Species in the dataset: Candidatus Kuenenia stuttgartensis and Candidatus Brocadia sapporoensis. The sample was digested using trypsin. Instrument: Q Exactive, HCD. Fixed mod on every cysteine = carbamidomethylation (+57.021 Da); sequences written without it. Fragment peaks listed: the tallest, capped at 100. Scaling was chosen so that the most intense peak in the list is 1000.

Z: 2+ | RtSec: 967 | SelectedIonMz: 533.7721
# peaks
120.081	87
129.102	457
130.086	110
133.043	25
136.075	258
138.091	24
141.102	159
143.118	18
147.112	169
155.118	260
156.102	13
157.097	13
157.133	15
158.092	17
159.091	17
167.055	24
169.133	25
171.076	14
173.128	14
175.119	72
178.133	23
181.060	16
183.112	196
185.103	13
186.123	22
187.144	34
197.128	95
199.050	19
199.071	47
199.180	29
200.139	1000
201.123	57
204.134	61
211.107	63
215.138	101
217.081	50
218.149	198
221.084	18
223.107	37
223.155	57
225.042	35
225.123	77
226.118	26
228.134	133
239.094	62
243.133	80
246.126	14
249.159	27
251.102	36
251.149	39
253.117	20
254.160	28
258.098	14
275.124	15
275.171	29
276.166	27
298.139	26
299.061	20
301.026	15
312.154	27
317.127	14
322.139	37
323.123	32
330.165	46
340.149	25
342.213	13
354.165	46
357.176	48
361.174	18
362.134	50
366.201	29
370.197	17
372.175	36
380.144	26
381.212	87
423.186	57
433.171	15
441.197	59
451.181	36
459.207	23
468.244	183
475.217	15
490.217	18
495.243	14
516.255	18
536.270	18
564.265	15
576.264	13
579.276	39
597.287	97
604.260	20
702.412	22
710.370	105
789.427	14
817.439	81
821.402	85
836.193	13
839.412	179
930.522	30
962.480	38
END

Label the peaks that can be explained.
y1 (147.112), y2 (218.149), y3 (381.212), y4 (468.244), y5 (597.287), y6 (710.370), y7 (839.412), b2 (228.134), b3 (357.176), y1-H2O (129.102), y1-NH3 (130.086), y2-NH3 (201.123), y5-H2O (579.276), y7-H2O (821.402), b2-NH3 (211.107), b3-NH3 (340.149), a2 (200.139), internal ES-H2O (199.071), internal IE-CO (215.138), internal ES (217.081), internal SY-CO (223.107), internal IE-H2O (225.123), internal IE (243.133), internal SY (251.102), internal LES-H2O (312.154), internal SYA (322.139), internal LES (330.165), internal ELE-H2O (354.165), internal ESY-H2O (362.134), internal ELE (372.175), internal ESY (380.144), internal ESYA (451.181), internal ELES (459.207), imm. Y (136.075)

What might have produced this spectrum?
  NIELESYAK	0.99

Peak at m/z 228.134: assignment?
The m/z 228.134 peak is b2, meaning the first 2 residues (NI), charge 1+.

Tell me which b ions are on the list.
b2 and b3.